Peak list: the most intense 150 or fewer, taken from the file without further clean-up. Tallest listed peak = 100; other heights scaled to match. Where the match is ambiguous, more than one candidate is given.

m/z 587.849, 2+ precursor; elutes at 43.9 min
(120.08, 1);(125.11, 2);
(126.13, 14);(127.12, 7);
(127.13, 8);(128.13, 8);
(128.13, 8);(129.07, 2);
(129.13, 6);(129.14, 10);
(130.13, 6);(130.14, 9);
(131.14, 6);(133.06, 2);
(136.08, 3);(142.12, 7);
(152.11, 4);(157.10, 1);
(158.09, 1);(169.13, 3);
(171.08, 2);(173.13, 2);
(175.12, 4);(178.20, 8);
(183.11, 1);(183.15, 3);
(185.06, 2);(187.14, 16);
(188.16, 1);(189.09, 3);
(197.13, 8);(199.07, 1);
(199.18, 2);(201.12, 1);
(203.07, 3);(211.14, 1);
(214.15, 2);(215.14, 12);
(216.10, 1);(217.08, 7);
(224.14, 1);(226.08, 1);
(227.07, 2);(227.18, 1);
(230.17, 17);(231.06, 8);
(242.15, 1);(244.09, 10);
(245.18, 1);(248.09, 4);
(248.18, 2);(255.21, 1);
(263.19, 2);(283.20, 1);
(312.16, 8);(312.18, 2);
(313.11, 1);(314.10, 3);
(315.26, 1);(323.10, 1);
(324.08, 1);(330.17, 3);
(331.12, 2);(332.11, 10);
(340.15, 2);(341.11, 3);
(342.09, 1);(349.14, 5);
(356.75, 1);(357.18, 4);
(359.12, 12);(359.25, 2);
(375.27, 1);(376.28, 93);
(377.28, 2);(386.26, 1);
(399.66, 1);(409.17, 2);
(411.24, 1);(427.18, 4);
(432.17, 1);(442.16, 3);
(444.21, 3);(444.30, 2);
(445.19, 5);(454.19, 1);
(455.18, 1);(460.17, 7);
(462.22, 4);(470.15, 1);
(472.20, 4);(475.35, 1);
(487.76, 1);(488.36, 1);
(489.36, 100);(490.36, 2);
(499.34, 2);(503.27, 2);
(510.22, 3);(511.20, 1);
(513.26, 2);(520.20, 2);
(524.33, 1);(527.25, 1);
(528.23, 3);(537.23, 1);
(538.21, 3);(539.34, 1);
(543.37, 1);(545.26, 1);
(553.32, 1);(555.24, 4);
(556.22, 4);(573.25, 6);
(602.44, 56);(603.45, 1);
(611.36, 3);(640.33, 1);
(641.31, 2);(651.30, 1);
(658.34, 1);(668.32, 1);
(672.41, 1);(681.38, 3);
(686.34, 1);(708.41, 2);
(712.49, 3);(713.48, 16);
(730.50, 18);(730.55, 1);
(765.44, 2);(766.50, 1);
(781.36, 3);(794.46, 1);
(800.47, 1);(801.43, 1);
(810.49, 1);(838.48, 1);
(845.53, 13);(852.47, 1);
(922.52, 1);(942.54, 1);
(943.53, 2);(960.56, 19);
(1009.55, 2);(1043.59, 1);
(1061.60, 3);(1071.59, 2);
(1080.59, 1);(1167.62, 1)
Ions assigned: y1 +K[+229.1629] (376.28) | y2 +I (489.36) | y3 +L (602.44) | y4 +Q (730.50) | y5 +D (845.53) | y6 +D (960.56) | y7 +T (1061.60) | b2 +LT (215.14) | b3 +D (330.17) | b4 +D (445.19) | b5 +Q (573.25) | b6 +L (686.34) | y1-NH3 (359.25) | y4-H2O (712.49) | y4-NH3 (713.48) | y6-H2O (942.54) | y6-NH3 (943.53) | y7-H2O (1043.59) | b2-H2O (197.13) | b3-H2O (312.16) | b4-H2O (427.18) | b5-H2O (555.24) | b5-NH3 (556.22) | b6-H2O (668.32) | a2 (187.14) | a5 (545.26) | a6 (658.34) | int(TD-CO) (189.09) | int(TD-H2O) (199.07) | int(LI-CO) (199.18) | int(DD-CO) (203.07) | int(QL-CO) (214.15) | int(DQ-CO) (216.10) | int(TD) (217.08) | int(LI) (227.18) | int(DD) (231.06) | int(QL) (242.15) | int(DQ) (244.09) | int(TDD-H2O) (314.10) | int(TDD) (332.11) | int(DQL) (357.18) | int(DDQ) (359.12) | int(TDDQ) (460.17) | int(DDQL) (472.20) | cleaved tag (230.17) | reporter ion (126.13) | reporter ion (127.12) | reporter ion (127.13) | reporter ion (128.13) | reporter ion (128.13) | reporter ion (129.13) | reporter ion (129.14) | reporter ion (130.13) | reporter ion (130.14) | reporter ion (131.14) | y1 iso1 (377.28) | y2 iso1 (490.36) | y3 iso1 (603.45)
Match: LTDDQLIK[+229.1629]
Match probability: 99%
Modifications: a TMT 6/10/11-plex tag on K8
Monoisotopic mass: 1173.6808 Da
Backbone bonds with an ion: 7 of 7
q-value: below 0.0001
Protein: Endoplasmic reticulum lectin 1 (Erlec1, Q8VEH8)
Order not shown by the fragments: none

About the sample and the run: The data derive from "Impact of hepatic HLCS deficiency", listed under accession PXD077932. In terms of species, the sample is from Mus musculus. Proteins were subjected to digestion with trypsin. The instrument was Orbitrap Fusion Lumos, and the fragmentation method was HCD.